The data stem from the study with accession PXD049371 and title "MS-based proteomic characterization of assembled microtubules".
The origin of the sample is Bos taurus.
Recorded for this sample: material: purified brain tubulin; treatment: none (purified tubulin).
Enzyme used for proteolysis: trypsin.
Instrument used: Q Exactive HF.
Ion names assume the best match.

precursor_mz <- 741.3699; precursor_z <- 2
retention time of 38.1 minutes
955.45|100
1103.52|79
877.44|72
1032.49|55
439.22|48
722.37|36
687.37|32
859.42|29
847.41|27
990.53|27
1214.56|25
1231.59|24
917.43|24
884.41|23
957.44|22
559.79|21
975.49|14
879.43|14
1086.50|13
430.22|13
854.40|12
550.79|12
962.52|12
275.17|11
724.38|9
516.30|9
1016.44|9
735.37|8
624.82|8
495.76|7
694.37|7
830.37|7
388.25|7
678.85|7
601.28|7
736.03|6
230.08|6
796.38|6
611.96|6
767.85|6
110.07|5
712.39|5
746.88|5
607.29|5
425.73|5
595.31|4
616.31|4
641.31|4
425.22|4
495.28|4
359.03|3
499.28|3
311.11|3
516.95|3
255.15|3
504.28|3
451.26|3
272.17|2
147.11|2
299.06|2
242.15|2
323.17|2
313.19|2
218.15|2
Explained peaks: 147.11: y1; 218.15: y2; 275.17: y3; 388.25: y4; 687.37: y7; 847.41: y8; 1032.49: y10; 1103.52: y11; 1231.59: y12; 1086.50: y11-NH3; 1214.56: y12-NH3; 242.15: IGA internal; 313.19: LQA internal; 110.07: immonium H
Best hit: HLQAGQC(cam)GNQIGAK
Certainty: 50%
Other contenders: HIQAGQC(cam)GNQIGAK (confidence 50%)
Observed mass: 1480.725 Da